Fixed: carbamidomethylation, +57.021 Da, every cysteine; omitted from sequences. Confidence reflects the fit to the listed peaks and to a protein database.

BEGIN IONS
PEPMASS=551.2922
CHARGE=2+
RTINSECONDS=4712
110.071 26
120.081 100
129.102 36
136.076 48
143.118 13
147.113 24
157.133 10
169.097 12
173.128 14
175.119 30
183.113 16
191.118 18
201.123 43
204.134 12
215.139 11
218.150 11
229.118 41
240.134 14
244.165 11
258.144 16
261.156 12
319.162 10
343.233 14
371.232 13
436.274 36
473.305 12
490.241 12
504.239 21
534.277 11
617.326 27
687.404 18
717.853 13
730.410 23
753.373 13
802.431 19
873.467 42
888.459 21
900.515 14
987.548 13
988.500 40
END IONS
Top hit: LDADDVAAIAK
Conf.: very high, 99%
Also possible: none
PTMs: none
Elemental formula: C47H80N12O18
Precursor mass error: -1.4 ppm
Intensity explained: 32%
Cleavages seen: 7 of 10
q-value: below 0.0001
Source protein: 2,5-diketo-D-gluconic acid reductase A (dkgA, Q1MAJ7)
Residues: 249-259
Observed mass: 1100.570 Da
Order taken from the database: D5-V6, A7-I9
Identified fragments: {"201.123": "a2", "873.467": "y9", "229.118": "b2", "988.500": "y10", "129.102": "y1-H2O", "147.113": "y1", "802.431": "y8", "687.404": "y7", "473.305": "y5", "218.150": "y2"}

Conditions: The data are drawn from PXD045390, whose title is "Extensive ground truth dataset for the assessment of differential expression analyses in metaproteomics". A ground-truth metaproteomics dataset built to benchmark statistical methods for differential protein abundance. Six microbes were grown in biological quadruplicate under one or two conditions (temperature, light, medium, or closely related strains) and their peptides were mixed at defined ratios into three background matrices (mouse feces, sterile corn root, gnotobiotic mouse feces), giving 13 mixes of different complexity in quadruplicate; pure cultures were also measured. The protein sample was treated with trypsin for digestion. Mass spectrometer: Orbitrap Exploris 480. Fragmentation method: HCD.